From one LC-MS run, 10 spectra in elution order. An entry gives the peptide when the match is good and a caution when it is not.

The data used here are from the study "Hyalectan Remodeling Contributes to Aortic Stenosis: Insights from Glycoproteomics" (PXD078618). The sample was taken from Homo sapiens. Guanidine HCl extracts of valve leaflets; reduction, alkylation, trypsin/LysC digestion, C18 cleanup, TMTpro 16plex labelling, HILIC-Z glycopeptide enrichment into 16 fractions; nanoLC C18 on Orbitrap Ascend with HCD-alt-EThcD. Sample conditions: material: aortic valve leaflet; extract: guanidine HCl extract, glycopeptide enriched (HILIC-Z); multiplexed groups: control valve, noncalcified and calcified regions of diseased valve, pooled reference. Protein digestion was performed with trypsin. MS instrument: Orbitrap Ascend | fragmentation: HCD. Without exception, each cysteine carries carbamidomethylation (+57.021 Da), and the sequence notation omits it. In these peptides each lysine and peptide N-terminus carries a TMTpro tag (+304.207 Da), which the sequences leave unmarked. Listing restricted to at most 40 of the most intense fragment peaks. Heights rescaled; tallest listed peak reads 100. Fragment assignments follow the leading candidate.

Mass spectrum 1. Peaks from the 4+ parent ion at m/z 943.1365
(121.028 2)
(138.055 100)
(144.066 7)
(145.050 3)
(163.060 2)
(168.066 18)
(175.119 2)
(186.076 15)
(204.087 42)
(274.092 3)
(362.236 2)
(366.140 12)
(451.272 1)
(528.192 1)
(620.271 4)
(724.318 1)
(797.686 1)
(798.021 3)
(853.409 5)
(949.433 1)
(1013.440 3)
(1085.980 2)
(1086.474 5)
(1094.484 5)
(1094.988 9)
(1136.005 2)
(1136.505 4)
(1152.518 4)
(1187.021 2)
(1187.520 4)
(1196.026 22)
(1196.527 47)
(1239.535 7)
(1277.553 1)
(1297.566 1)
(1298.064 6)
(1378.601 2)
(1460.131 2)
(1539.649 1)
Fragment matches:
* 175.119 = y1 +R
* 853.409 = y7
* 1013.440 = y8 +C
* 1239.535 = y10 +PE
* 620.271 = y10(2+)
* 362.236 = b1 +G
* 949.433 = b6
* 138.055 = ox HexNAc fragment
* 144.066 = ox HexNAc fragment
* 168.066 = ox HexNAc-2H2O
* 186.076 = ox HexNAc-H2O
* 204.087 = ox HexNAc
* 366.140 = ox HexHexNAc
* 528.192 = ox Hex2HexNAc
* 797.686 = Y1(3+)
* 1094.484 = Y0(2+)
* 1196.026 = Y1(2+)
* 1297.566 = Y2(2+)
* 1378.601 = Y3(2+)
* 798.021 = Y1(3+)+i
* 1094.988 = Y0(2+)+i
* 1196.527 = Y1(2+)+i
Best candidate: GPN(+1581.56)CSEPECPGNCHLR (very likely, 90%)
Error: +1.0 ppm; Cleavages seen: 5 of 15; Source protein: Tenascin (TNC, P24821); Order taken from the database: P2-E6, P7-E8, P10-L15

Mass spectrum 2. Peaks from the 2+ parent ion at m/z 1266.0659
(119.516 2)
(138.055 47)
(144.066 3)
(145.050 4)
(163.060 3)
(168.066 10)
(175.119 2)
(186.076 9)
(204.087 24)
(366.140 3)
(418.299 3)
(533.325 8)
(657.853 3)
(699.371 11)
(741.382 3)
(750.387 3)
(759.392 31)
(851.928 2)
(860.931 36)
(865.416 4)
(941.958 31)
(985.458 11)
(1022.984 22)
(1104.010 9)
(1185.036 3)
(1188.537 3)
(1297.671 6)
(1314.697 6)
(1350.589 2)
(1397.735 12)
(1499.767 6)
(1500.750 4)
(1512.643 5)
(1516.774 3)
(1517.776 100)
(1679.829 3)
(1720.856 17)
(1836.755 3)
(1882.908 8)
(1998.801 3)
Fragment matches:
* 175.119 = y1 +R
* 418.299 = b1 +L
* 533.325 = b2 +D
* 138.055 = ox HexNAc fragment
* 144.066 = ox HexNAc fragment
* 168.066 = ox HexNAc-2H2O
* 186.076 = ox HexNAc-H2O
* 204.087 = ox HexNAc
* 366.140 = ox HexHexNAc
* 657.853 = Y0(2+)
* 759.392 = Y1(2+)
* 860.931 = Y2(2+)
* 941.958 = Y3(2+)
* 1022.984 = Y4(2+)
* 1104.010 = Y5(2+)
* 1314.697 = Y0
* 1517.776 = Y1
* 1720.856 = Y2
* 1882.908 = Y3
Best candidate: LDGSTN(+1216.42)FTR (very likely, 90%)
Error: +1.7 ppm; Cleavages seen: 3 of 8; Source protein: Fibroleukin (FGL2, Q14314); Order taken from the database: G3-T8

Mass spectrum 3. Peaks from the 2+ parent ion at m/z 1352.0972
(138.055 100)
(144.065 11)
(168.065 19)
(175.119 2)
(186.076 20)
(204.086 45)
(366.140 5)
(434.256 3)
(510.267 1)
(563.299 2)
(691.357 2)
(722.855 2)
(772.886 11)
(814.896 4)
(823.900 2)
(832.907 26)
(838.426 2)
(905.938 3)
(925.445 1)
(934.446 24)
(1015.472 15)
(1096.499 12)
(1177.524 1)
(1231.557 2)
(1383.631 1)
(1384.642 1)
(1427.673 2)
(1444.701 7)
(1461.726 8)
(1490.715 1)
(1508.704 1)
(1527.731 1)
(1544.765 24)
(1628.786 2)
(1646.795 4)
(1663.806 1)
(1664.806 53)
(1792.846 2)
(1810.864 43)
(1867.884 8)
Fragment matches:
* 175.119 = y1 +R
* 510.267 = y4 +STF
* 434.256 = b1 +E
* 563.299 = b2 +E
* 691.357 = b3 +Q
* 838.426 = b4 +F
* 138.055 = ox HexNAc fragment
* 144.065 = ox HexNAc fragment
* 168.065 = ox HexNAc-2H2O
* 186.076 = ox HexNAc-H2O
* 204.086 = ox HexNAc
* 366.140 = ox HexHexNAc
* 832.907 = Y1(2+)
* 905.938 = Y1+Fuc(2+)
* 1015.472 = Y3(2+)
* 1096.499 = Y4(2+)
* 1177.524 = Y5(2+)
* 1461.726 = Y0
* 1664.806 = Y1
* 1810.864 = Y1+Fuc
* 1867.884 = Y2
Best candidate: EEQFN(+1241.45)STFR (very likely, 90%)
Error: +1.2 ppm; Cleavages seen: 6 of 8; Source protein: Immunoglobulin heavy constant gamma 2 (IGHG2, P01859); Order taken from the database: S6-F8

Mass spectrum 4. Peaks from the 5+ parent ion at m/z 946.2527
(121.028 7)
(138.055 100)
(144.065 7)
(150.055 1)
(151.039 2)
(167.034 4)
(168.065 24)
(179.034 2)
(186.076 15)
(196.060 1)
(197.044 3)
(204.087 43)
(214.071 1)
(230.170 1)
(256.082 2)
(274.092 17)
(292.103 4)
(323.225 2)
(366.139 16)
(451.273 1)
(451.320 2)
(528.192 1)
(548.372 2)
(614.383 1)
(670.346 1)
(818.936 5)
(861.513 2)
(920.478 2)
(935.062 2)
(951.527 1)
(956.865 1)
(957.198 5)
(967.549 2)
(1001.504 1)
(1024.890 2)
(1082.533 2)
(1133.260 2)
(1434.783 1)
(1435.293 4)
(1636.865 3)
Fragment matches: none made
Best candidate: none found

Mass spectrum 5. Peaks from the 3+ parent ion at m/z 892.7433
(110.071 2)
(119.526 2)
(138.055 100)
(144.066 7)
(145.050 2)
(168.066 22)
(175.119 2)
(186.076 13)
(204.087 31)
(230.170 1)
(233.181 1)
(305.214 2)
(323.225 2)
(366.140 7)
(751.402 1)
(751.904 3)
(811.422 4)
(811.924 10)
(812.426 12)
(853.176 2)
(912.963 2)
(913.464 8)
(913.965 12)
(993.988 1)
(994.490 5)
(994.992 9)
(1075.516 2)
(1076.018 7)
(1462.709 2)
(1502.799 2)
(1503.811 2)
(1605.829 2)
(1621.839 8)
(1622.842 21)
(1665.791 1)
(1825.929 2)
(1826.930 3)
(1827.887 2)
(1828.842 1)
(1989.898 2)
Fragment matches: none made
Best candidate: no confident match

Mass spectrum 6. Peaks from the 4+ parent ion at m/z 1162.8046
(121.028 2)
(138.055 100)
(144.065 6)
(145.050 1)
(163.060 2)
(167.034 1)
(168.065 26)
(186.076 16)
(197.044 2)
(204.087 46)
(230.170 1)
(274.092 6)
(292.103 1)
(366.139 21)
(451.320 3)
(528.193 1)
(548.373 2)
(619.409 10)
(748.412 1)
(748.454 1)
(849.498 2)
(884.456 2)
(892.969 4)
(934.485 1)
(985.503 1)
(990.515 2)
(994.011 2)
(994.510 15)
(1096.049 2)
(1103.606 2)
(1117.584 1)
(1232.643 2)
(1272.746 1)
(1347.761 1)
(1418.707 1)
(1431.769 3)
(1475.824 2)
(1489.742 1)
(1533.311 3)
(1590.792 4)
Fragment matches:
* 451.320 = y1 +K
* 619.409 = y3 +PA
* 748.454 = y4 +E
* 849.498 = y5 +T
* 1272.746 = y9
* 748.412 = b5
* 990.515 = b7 +NQ
* 1103.606 = b8 +I
* 1232.643 = b9 +E
* 1418.707 = b11 +GE
* 1489.742 = b12 +A
* 1590.792 = b13 +T
* 138.055 = ox HexNAc fragment
* 144.065 = ox HexNAc fragment
* 168.065 = ox HexNAc-2H2O
* 186.076 = ox HexNAc-H2O
* 204.087 = ox HexNAc
* 366.139 = ox HexHexNAc
* 528.193 = ox Hex2HexNAc
* 1431.769 = Y0(2+)
* 1533.311 = Y1(2+)
Best candidate: ADGTVNQIEGEATPVNLTEPAK carrying about 1785 Da of N-glycan of unsettled composition, taking the precursor as the M+1 isotope peak (very likely, 90%)

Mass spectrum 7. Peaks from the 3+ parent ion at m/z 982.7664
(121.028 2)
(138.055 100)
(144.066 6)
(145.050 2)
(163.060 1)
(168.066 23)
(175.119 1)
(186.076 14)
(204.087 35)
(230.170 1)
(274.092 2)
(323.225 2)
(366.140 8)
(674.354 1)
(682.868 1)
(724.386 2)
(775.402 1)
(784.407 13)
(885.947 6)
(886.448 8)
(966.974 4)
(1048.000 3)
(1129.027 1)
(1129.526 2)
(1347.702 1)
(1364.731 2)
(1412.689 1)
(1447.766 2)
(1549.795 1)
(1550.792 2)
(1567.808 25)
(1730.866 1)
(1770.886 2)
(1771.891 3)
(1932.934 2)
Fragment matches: none made
Best candidate: none found

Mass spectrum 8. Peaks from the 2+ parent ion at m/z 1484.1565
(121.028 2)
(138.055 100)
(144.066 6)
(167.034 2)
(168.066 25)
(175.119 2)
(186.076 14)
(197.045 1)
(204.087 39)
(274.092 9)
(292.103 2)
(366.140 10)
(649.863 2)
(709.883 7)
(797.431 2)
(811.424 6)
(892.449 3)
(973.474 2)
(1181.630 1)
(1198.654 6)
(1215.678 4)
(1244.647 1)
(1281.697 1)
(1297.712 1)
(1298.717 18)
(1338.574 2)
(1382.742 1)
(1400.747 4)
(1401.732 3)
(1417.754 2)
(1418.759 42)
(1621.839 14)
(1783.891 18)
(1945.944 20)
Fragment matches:
* 175.119 = y1 +R
* 797.431 = y7
* 138.055 = ox HexNAc fragment
* 144.066 = ox HexNAc fragment
* 168.066 = ox HexNAc-2H2O
* 186.076 = ox HexNAc-H2O
* 204.087 = ox HexNAc
* 274.092 = ox NeuAc-H2O
* 292.103 = ox NeuAc
* 366.140 = ox HexHexNAc
* 709.883 = Y1(2+)
* 811.424 = Y2(2+)
* 892.449 = Y3(2+)
* 973.474 = Y4(2+)
* 1215.678 = Y0
* 1418.759 = Y1
* 1621.839 = Y2
* 1783.891 = Y3
* 1945.944 = Y4
Best candidate: N(+1751.62)GSLFAFR (very likely, 90%)
Error: +0.3 ppm; Cleavages seen: 2 of 7; Source protein: Vitronectin (VTN, P04004); Order taken from the database: G2-F7

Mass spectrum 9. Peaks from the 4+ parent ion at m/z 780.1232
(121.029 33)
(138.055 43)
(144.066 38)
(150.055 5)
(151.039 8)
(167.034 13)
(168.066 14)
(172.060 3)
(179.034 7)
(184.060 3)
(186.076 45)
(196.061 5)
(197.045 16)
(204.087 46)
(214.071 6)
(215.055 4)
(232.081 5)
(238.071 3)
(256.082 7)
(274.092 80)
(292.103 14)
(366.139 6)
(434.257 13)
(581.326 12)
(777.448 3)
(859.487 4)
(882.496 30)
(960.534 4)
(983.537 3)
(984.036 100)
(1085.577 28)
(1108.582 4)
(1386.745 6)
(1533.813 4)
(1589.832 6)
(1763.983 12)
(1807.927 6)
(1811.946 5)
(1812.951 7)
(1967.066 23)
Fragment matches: none made
Best candidate: no reliable match

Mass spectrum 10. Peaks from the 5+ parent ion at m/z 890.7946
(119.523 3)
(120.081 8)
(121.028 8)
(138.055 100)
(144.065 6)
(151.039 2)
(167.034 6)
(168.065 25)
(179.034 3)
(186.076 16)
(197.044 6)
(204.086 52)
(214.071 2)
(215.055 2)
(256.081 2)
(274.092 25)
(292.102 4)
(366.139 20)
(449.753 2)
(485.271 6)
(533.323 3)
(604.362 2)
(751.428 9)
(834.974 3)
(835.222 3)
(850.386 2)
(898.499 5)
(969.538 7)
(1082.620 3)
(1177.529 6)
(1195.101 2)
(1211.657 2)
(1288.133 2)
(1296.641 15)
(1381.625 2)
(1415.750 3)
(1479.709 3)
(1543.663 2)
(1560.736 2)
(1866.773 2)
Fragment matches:
* 533.323 = b2 +LD
* 604.362 = b3 +A
* 751.428 = b4 +F
* 898.499 = b5 +F
* 969.538 = b6 +A
* 1082.620 = b7 +L
* 1211.657 = b8 +E
* 1415.750 = b10 +GF
* 138.055 = ox HexNAc fragment
* 144.065 = ox HexNAc fragment
* 168.065 = ox HexNAc-2H2O
* 186.076 = ox HexNAc-H2O
* 204.086 = ox HexNAc
* 274.092 = ox NeuAc-H2O
* 292.102 = ox NeuAc
* 366.139 = ox HexHexNAc
* 1195.101 = Y0(2+)
* 1296.641 = Y1(2+)
* 120.081 = immonium F
Best candidate: LDAFFALEGFPTEPN(+2059.73)SSSR as its M+1 isotope (very likely, 90%)
Cleavages seen: 8 of 18; Source protein: Extracellular superoxide dismutase [Cu-Zn] (SOD3, P08294); Order taken from the database: L1-D2, G9-F10, P11-R19